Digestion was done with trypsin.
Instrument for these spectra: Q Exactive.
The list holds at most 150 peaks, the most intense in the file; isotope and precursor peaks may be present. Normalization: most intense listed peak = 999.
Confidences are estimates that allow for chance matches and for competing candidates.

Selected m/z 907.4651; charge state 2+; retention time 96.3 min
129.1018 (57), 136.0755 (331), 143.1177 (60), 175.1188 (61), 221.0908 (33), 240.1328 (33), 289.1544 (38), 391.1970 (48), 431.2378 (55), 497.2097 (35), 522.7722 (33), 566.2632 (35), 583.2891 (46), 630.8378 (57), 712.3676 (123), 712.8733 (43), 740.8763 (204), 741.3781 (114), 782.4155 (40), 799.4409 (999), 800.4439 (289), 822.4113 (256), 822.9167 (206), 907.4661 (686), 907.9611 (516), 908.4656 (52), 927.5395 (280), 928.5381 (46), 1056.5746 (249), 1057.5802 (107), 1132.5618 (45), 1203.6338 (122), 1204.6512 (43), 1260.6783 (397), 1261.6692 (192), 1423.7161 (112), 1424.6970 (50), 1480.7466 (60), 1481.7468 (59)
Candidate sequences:
* GIYGYGFEKPSAIQQR, almost certain
Mods: none
Monoisotopic mass: 1812.9159 Da
Precursor mass error: -0.1 ppm
Matched intensity: 90%
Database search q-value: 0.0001
From protein: RNA helicase (SHCRBa_008_B11_F_370, A0A059Q0W4)
Protein positions: 48-63
Assignments: 136.0755 = Imm-Y; 143.1177 = a2; 175.1188 = y1; 221.0908 = internal-YG; 391.1970 = b4; 431.2378 = y3; 630.8378 = y11++; 712.3676 = y12++; 712.8733 = y12++ 13C; 740.8763 = y13++; 741.3781 = y13++ 13C; 782.4155 = y7-NH3; 799.4409 = y7; 800.4439 = y7 13C; 822.4113 = y14++; 822.9167 = y14++ 13C; 907.4661 = prec++; 907.9611 = prec++ 13C; 908.4656 = prec++ 13C2; 927.5395 = y8; 928.5381 = y8 13C; 1056.5746 = y9; 1057.5802 = y9 13C; 1203.6338 = y10; 1260.6783 = y11; 1423.7161 = y12; 1480.7466 = y13; 1481.7468 = y13 13C